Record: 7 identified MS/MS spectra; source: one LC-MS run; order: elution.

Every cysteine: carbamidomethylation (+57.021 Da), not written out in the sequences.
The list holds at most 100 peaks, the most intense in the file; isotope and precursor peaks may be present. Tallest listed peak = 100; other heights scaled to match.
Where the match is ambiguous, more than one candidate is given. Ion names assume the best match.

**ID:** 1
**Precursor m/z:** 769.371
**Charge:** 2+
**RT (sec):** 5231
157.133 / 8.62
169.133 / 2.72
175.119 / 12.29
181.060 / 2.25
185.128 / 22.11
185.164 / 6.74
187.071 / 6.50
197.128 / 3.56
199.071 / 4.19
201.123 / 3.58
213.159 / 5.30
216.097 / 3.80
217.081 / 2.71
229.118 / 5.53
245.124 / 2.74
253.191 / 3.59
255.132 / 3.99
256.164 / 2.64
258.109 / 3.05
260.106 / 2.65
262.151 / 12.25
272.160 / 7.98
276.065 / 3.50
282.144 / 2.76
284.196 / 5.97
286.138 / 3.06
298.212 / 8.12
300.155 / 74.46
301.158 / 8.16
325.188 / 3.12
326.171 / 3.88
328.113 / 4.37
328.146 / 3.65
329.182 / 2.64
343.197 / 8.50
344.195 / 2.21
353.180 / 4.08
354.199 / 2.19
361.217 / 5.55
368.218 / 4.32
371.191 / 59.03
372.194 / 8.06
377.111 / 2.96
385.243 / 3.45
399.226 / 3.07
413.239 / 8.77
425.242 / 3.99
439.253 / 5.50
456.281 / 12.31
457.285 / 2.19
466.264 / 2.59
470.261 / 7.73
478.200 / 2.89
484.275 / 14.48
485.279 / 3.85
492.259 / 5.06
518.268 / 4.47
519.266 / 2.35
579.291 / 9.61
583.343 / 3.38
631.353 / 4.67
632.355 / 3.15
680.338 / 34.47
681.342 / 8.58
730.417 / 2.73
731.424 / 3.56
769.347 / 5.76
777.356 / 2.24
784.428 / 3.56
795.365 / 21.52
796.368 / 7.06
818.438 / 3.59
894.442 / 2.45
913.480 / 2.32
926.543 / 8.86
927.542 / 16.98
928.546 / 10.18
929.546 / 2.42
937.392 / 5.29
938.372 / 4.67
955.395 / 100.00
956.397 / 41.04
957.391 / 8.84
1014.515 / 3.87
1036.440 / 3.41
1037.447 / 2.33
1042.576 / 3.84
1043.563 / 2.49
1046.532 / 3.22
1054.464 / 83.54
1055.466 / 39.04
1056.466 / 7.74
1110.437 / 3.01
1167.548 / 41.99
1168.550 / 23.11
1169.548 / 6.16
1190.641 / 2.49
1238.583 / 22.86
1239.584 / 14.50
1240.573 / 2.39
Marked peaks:
- 175.119: y1
- 262.151: y2
- 361.217: y3
- 492.259: y4
- 579.291: y5
- 680.338: y6
- 795.365: y7
- 955.395: y8
- 478.200: y8(2+)
- 1054.464: y9
- 1167.548: y10
- 1238.583: y11
- 187.071: b2
- 300.155: b3
- 371.191: b4
- 484.275: b5
- 583.343: b6
- 245.124: y2-NH3
- 344.195: y3-NH3
- 777.356: y7-H2O
- 937.392: y8-H2O
- 938.372: y8-NH3
- 282.144: b3-H2O
- 353.180: b4-H2O
- 466.264: b5-H2O
- 272.160: a3
- 343.197: a4
- 456.281: a5
- 157.133: int. IA-CO
- 185.128: int. IA
- 185.164: int. LV-CO
- 199.071: int. DT-H2O
- 201.123: int. DI-CO
- 213.159: int. LV
- 217.081: int. DT
- 229.118: int. DI
- 260.106: int. VC
- 276.065: int. CD
- 284.196: int. ALV
- 298.212: int. IAL
- 377.111: int. CDT
- 413.239: int. DIAL
- 301.158: b3 isotope
- 372.194: b4 isotope
- 457.285: a5 isotope
- 485.279: b5 isotope
- 681.342: y6 isotope
- 796.368: y7 isotope
- 956.397: y8 isotope
- 1055.466: y9 isotope
- 1056.466: y9 2nd isotope
- 1168.550: y10 isotope
- 1169.548: y10 2nd isotope
- 1239.584: y11 isotope
Ranked matches: {"ADIALVCDTSMVSR": "confident"}
Formula: C62H108N18O23S2

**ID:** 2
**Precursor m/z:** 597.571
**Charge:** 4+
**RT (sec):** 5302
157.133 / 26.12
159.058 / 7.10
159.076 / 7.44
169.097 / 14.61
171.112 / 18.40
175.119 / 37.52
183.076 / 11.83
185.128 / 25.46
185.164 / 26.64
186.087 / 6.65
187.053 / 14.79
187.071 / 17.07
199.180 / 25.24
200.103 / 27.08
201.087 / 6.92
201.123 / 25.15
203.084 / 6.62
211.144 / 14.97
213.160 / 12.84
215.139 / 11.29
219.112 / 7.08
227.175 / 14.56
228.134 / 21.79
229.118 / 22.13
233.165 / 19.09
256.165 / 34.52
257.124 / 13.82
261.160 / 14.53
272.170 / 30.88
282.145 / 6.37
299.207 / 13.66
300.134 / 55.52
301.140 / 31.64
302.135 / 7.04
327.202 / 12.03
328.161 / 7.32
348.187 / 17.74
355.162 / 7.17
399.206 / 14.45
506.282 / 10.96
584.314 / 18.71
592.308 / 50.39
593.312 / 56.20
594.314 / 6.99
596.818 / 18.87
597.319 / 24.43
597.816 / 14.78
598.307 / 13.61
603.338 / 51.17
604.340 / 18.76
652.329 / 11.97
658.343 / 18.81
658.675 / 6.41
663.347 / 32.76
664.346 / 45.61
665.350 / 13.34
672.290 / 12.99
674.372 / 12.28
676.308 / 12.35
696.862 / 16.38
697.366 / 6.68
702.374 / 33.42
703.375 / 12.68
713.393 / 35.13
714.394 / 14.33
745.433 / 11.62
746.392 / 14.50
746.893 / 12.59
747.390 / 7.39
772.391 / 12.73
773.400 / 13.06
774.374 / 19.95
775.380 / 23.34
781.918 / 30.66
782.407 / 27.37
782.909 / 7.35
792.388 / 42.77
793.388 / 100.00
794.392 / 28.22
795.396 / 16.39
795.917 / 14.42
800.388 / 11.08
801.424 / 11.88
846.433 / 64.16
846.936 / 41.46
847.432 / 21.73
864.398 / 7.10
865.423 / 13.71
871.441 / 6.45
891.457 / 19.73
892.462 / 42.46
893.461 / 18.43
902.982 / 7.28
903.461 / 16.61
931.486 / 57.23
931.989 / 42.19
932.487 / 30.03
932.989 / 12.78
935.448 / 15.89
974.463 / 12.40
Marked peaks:
- 175.119: y1
- 584.314: y5
- 772.391: y7
- 696.862: y12(2+)
- 746.392: y13(2+)
- 781.918: y14(2+)
- 846.433: y15(2+)
- 902.982: y16(2+)
- 931.486: y17(2+)
- 256.165: b3
- 327.202: b4
- 773.400: y14-NH3(2+)
- 299.207: a4
- 593.312: precursor-NH3(4+)
- 257.124: int. AQG
- 282.145: int. SPP
- 328.161: int. AAQG
- 697.366: y12(2+) isotope
- 746.893: y13(2+) isotope
- 747.390: y13(2+) 2nd isotope
- 846.936: y15(2+) isotope
- 847.432: y15(2+) 2nd isotope
- 931.989: y17(2+) isotope
- 932.487: y17(2+) 2nd isotope
- 932.989: y17(2+) 3rd isotope
Ranked matches: {"AALAAQGIEAVMRPVHTSPPQSR": "confident"}
Formula: C102H171N33O31S

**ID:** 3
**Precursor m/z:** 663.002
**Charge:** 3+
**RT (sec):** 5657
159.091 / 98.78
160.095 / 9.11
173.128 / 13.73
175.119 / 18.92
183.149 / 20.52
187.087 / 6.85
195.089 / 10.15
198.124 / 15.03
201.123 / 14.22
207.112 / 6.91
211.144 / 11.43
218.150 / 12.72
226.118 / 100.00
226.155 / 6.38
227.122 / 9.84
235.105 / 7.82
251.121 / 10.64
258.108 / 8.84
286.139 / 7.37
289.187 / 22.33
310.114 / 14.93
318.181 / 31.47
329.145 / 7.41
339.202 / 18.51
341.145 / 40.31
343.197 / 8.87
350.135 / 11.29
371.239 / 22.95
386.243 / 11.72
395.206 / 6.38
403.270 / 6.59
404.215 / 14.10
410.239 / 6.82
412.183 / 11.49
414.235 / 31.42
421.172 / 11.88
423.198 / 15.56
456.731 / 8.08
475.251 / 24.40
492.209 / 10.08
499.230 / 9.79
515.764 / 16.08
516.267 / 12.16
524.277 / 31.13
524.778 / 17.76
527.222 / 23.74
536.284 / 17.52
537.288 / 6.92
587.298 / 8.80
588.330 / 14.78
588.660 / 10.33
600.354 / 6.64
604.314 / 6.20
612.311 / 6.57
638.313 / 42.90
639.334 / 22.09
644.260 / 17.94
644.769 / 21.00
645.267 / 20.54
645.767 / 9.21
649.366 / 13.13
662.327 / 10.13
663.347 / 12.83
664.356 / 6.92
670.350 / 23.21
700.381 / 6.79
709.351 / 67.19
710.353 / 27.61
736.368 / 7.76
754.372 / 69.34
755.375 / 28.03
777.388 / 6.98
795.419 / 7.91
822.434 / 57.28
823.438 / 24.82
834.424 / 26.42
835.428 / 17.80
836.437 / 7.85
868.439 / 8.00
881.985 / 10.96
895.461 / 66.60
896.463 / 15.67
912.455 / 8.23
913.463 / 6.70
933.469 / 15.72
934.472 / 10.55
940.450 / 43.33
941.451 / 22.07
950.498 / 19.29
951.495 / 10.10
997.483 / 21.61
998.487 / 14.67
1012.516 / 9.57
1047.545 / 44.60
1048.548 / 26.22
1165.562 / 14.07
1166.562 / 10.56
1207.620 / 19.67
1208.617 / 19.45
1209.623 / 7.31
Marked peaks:
- 218.150: y2
- 289.187: y3
- 404.215: y4
- 475.251: y5
- 638.313: y6
- 709.351: y7
- 822.434: y8
- 950.498: y9
- 1047.545: y10
- 524.277: y10(2+)
- 343.197: b3
- 414.235: b4
- 754.372: b7
- 940.450: b8
- 1165.562: b10
- 201.123: y2-NH3
- 933.469: y9-NH3
- 515.764: y10-NH3(2+)
- 211.144: b2-NH3
- 736.368: b7-H2O
- 386.243: a4
- 912.455: a8
- 198.124: int. PQ-CO
- 207.112: int. AY-CO
- 226.118: int. PQ
- 235.105: int. AY
- 258.108: int. ADA
- 286.139: int. VDA
- 329.145: int. ADAA
- 339.202: int. PQI
- 341.145: int. PQD
- 350.135: int. YAD
- 410.239: int. PQIA
- 412.183: int. DAPQ
- 421.172: int. AYAD
- 527.222: int. PQDW
- 159.091: imm(W)
- 160.095: imm(W) isotope
- 227.122: int. PQ isotope
- 516.267: y10-NH3(2+) isotope
- 524.778: y10(2+) isotope
- 710.353: y7 isotope
- 755.375: b7 isotope
- 823.438: y8 isotope
- 913.463: a8 isotope
- 934.472: y9-NH3 isotope
- 941.451: b8 isotope
- 951.495: y9 isotope
- 1048.548: y10 isotope
- 1166.562: b10 isotope
Ranked matches: {"KVDAPQDWPQIAYADAAK": "confident"}
Formula: C90H135N23O28
Probably co-isolated: HGDIILKPLYGNGGAGVFR (3+, m/z 662.03): y1 175.119, b2 195.089, b3 310.114, b4 423.198, b5 536.284, b6 649.366, y9 834.424, y10 997.483, y12 1207.620

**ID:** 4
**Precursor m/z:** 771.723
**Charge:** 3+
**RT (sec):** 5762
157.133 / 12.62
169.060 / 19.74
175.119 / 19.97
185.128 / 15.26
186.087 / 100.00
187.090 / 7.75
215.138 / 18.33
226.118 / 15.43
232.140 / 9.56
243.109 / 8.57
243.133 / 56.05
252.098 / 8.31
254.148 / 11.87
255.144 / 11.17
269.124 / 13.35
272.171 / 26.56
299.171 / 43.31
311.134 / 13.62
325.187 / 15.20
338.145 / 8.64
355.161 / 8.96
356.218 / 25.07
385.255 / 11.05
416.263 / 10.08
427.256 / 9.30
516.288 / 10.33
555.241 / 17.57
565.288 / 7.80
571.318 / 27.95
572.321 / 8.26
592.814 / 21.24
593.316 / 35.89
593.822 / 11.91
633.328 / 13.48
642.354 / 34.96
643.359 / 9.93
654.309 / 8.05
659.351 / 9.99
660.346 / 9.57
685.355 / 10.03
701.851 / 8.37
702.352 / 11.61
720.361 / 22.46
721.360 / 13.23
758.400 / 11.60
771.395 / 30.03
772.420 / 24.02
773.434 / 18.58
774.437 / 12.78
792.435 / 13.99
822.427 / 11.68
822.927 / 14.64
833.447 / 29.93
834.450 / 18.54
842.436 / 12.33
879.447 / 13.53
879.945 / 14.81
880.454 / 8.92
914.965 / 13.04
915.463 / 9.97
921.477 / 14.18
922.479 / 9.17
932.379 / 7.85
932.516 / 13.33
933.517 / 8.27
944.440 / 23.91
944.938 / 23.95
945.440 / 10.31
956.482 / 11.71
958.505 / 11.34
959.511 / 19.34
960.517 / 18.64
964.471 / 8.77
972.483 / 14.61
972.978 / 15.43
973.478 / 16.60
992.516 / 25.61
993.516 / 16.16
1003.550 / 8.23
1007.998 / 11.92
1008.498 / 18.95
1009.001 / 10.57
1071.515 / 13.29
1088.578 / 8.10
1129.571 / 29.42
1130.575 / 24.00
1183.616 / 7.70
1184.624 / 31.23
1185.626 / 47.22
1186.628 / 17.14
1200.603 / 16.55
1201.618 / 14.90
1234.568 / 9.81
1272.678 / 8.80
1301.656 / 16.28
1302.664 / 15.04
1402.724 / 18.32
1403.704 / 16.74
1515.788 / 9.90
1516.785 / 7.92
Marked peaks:
- 175.119: y1
- 232.140: y2
- 516.288: y5
- 792.435: y7
- 921.477: y8
- 992.516: y9
- 1129.571: y10
- 565.288: y10(2+)
- 1200.603: y11
- 1301.656: y12
- 701.851: y13(2+)
- 1515.788: y14
- 758.400: y14(2+)
- 822.427: y16(2+)
- 879.447: y17(2+)
- 914.965: y18(2+)
- 972.483: y19(2+)
- 1007.998: y20(2+)
- 186.087: b2
- 299.171: b3
- 169.060: b2-NH3
- 243.109: int. ANG
- 338.145: int. HAE
- 187.090: b2 isotope
- 702.352: y13(2+) isotope
- 822.927: y16(2+) isotope
- 879.945: y17(2+) isotope
- 880.454: y17(2+) 2nd isotope
- 915.463: y18(2+) isotope
- 922.479: y8 isotope
- 972.978: y19(2+) isotope
- 973.478: y19(2+) 2nd isotope
- 993.516: y9 isotope
- 1008.498: y20(2+) isotope
- 1009.001: y20(2+) 2nd isotope
- 1130.575: y10 isotope
- 1302.664: y12 isotope
- 1516.785: y14 isotope
Ranked matches: {"ANLADANGALTTAHAEYINAVGR": "confident"}
Formula: C98H157N31O34
Probably co-isolated: ALAGPEAVLSGSGLSGR (2+, m/z 771.42): b2 185.128, y7 633.328, y8 720.361, y9 833.447, y10 932.516, y11 1003.550

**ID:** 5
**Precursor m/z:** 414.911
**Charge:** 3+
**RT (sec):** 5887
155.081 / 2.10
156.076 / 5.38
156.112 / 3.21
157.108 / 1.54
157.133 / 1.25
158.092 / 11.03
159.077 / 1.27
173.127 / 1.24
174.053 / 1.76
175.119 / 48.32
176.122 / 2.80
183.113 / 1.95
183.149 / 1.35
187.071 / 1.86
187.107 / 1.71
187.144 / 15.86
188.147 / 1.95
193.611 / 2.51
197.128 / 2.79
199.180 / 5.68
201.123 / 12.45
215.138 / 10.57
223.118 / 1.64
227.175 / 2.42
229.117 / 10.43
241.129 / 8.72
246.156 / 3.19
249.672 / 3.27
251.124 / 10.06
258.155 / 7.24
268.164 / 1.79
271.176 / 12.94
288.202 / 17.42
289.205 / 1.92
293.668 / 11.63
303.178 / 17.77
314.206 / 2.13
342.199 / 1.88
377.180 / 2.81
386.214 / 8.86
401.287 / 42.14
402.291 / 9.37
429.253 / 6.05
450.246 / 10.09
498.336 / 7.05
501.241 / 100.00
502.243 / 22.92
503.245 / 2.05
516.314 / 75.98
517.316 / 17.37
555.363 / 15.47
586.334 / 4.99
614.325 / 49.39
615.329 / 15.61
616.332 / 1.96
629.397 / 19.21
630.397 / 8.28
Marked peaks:
- 175.119: y1
- 288.202: y2
- 401.287: y3
- 516.314: y4
- 629.397: y5
- 429.253: y7(2+)
- 258.155: b2
- 386.214: b3
- 193.611: b3(2+)
- 501.241: b4
- 251.124: b4(2+)
- 614.325: b5
- 157.108: y1-H2O
- 158.092: y1-NH3
- 271.176: y2-NH3
- 241.129: b2-NH3
- 199.180: int. LI-CO
- 201.123: int. DL-CO
- 227.175: int. LI
- 229.117: int. DL
- 342.199: int. DLI
- 176.122: y1 isotope
- 289.205: y2 isotope
- 402.291: y3 isotope
- 502.243: b4 isotope
- 503.245: b4 2nd isotope
- 517.316: y4 isotope
- 615.329: b5 isotope
- 616.332: b5 2nd isotope
- 630.397: y5 isotope
Ranked matches: {"TRQDLIDLLR": "confident"}
Formula: C53H95N17O17

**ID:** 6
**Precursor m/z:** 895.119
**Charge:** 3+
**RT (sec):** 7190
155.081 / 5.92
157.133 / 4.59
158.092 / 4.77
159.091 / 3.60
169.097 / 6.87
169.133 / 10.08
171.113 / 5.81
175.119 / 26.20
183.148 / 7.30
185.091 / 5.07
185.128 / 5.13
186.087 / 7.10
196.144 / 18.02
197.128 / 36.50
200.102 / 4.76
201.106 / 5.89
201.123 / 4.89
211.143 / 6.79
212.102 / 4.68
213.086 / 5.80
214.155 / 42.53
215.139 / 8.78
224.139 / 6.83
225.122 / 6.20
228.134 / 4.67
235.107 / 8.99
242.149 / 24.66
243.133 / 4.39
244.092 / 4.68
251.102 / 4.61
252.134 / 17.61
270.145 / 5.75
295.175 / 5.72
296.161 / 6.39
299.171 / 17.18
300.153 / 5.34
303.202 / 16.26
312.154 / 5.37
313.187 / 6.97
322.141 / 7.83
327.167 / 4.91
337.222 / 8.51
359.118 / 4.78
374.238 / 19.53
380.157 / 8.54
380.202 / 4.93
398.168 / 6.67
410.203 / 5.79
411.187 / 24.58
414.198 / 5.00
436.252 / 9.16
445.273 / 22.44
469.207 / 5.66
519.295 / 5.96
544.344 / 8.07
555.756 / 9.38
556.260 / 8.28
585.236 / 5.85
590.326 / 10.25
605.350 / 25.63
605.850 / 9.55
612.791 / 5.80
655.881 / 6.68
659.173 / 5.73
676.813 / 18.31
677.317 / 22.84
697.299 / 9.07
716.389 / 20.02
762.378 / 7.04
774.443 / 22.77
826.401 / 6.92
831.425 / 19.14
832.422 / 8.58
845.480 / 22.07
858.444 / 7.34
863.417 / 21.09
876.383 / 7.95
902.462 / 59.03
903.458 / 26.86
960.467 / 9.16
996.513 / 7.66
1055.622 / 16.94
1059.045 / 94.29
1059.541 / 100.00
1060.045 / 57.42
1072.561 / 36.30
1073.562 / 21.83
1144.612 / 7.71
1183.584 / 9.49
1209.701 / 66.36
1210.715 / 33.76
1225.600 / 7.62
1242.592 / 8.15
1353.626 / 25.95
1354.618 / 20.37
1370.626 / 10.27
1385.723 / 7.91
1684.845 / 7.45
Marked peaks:
- 303.202: y3
- 374.238: y4
- 445.273: y5
- 544.344: y6
- 716.389: y8
- 831.425: y9
- 902.462: y10
- 1072.561: y12
- 1684.845: y17
- 242.149: b2
- 313.187: b3
- 1370.626: b12
- 1183.584: y13-NH3
- 224.139: b2-H2O
- 225.122: b2-NH3
- 295.175: b3-H2O
- 296.161: b3-NH3
- 410.203: b4-H2O
- 411.187: b4-NH3
- 555.756: b10-H2O(2+)
- 612.791: b11-NH3(2+)
- 1353.626: b12-NH3
- 676.813: b12-H2O(2+)
- 677.317: b12-NH3(2+)
- 826.401: b15-NH3(2+)
- 214.155: a2
- 200.102: int. AAG
- 228.134: int. AGV
- 244.092: int. ADG
- 299.171: int. IQG
- 300.153: int. IAD
- 359.118: int. ADGD
- 556.260: b10-H2O(2+) isotope
- 832.422: y9 isotope
- 903.458: y10 isotope
- 1073.562: y12 isotope
- 1354.618: b12-NH3 isotope
Ranked matches: {"QIADFVGMHELEIQGIADGDVAAGVK": "fairly confident"}
Formula: C117H187N31O39S

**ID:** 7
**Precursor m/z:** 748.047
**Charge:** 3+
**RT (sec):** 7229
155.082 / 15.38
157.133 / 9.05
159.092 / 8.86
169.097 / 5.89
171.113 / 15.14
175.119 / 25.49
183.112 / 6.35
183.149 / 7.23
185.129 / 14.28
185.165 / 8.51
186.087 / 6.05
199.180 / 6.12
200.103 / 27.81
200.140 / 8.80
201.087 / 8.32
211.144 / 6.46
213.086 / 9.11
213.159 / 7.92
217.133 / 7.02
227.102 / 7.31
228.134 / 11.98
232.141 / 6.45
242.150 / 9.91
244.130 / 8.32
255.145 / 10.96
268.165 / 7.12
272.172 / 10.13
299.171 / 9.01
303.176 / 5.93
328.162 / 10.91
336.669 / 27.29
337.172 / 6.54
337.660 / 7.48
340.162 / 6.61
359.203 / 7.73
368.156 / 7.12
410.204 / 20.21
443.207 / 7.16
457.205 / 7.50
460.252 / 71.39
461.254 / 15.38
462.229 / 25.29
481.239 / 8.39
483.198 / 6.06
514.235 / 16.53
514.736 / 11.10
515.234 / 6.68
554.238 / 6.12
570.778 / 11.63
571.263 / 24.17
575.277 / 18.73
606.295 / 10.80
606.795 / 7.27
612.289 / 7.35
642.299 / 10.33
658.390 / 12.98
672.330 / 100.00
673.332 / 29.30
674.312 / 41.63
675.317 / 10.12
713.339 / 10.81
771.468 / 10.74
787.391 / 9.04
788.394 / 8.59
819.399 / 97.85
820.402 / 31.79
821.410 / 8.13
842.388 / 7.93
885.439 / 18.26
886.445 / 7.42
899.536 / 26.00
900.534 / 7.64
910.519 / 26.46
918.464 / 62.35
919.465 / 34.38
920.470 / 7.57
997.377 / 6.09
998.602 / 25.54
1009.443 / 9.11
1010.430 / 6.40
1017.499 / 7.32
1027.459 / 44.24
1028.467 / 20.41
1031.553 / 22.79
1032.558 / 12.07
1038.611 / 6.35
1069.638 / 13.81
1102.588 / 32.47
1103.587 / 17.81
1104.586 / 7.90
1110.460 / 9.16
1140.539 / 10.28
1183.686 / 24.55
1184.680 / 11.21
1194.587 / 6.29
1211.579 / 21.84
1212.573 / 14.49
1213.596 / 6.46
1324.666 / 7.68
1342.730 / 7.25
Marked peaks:
- 175.119: y1
- 272.172: y2
- 359.203: y3
- 460.252: y4
- 575.277: y5
- 672.330: y6
- 336.669: y6(2+)
- 819.399: y7
- 410.204: y7(2+)
- 918.464: y8
- 1031.553: y9
- 1102.588: y10
- 200.103: b3
- 328.162: b4
- 571.263: b6
- 642.299: b7
- 713.339: b8
- 842.388: b9
- 1027.459: b11
- 1140.539: b12
- 1211.579: b13
- 1324.666: b14
- 255.145: y2-NH3
- 368.156: b5-NH3
- 554.238: b6-NH3
- 1009.443: b11-H2O
- 1010.430: b11-NH3
- 157.133: int. IA-CO
- 171.113: int. GI
- 185.129: int. IA
- 185.165: int. LV-CO
- 186.087: int. QG
- 201.087: int. AE
- 213.086: int. PD
- 213.159: int. LV
- 242.150: int. GIA
- 299.171: int. QGI
- 159.092: imm(W)
- 337.172: y6(2+) isotope
- 461.254: y4 isotope
- 673.332: y6 isotope
- 820.402: y7 isotope
- 821.410: y7 2nd isotope
- 919.465: y8 isotope
- 920.470: y8 2nd isotope
- 1028.467: b11 isotope
- 1032.558: y9 isotope
- 1103.587: y10 isotope
- 1104.586: y10 2nd isotope
- 1212.573: b13 isotope
Ranked matches: {"AGAQGWAAEQGIALVFPDTSPR": "confident"}
Formula: C100H152N28O31
Probably co-isolated: GAALNAVQIAELLGR (2+, m/z 748.43): y2 232.141, y6 658.390, y7 771.468, y8 899.536, y9 998.602, y10 1069.638, y11 1183.686

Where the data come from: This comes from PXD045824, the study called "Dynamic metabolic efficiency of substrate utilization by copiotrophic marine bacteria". Organisms in this study: Alteromonas macleodii and Ruegeria pomeroyi DSS-3. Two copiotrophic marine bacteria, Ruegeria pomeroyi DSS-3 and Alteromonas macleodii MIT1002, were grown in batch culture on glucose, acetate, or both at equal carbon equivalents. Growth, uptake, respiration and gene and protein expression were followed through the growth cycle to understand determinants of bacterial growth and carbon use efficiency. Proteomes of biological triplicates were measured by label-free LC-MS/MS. Proteins were cut into peptides with trypsin. The experiment used Orbitrap Fusion as its mass spectrometer.